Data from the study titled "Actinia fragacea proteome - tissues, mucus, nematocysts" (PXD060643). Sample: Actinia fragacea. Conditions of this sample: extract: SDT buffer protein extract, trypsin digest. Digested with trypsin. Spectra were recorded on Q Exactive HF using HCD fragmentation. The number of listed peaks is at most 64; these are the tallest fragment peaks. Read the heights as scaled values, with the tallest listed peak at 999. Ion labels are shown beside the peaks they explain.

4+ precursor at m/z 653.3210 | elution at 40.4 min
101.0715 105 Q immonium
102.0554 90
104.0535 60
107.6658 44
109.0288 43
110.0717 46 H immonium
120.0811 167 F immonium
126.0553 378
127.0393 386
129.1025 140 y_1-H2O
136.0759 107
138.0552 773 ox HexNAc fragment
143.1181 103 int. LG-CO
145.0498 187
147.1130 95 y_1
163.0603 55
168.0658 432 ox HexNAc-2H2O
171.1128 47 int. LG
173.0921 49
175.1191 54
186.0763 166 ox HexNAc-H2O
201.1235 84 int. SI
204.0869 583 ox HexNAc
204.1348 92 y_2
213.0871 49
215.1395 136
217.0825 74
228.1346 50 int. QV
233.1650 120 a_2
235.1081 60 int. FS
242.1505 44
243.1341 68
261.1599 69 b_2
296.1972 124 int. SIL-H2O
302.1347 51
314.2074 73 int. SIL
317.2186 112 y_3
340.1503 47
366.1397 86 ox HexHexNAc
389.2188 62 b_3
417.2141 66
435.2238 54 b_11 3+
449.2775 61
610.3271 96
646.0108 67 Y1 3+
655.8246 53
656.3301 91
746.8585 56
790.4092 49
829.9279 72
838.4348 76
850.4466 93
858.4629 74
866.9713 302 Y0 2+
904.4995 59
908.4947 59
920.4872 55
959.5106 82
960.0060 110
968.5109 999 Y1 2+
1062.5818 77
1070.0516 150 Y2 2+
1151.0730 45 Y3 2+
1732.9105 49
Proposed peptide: LFQVDHSKNFSILGK plus an N-glycan near 876 Da; its composition is open, taking the precursor as the M+1 isotope peak
ID confidence: very likely, 90%
Observed mass: 2609.255 Da